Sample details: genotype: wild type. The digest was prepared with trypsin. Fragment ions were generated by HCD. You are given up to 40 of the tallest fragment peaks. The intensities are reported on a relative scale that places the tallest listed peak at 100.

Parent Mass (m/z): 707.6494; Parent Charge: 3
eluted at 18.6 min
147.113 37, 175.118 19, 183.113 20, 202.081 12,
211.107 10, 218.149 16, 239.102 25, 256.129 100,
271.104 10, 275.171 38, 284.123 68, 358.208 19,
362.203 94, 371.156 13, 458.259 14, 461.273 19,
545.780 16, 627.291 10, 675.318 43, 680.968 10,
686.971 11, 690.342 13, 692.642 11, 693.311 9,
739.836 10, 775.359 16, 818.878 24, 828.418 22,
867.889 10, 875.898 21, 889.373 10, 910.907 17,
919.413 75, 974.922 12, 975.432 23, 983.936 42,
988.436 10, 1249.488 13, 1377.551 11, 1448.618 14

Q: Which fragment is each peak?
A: {"y1": 147.11, "int SN": 202.08, "y2": 218.15, "a2": 256.13, "y3": 275.17, "b2": 284.12, "y4": 362.20, "b3": 371.16, "y5": 461.27, "y10^2": 545.78, "y13^2": 675.32, "y14^2": 739.84, "y15^2": 775.36, "y16^2": 818.88, "y17^2": 875.90, "y18-17^2": 910.91, "y18^2": 919.41, "y19-18^2": 974.92, "y19-17^2": 975.43, "y19^2": 983.94}

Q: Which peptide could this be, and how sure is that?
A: [Carbamidomethyl]-PESNSAEGSDRSEEQVSGAK
P(correct): 85%

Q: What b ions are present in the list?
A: b2 and b3.

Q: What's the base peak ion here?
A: At m/z 256.129 the ion is a2, which denotes the first 2 residues (PE), charge 1+, minus CO.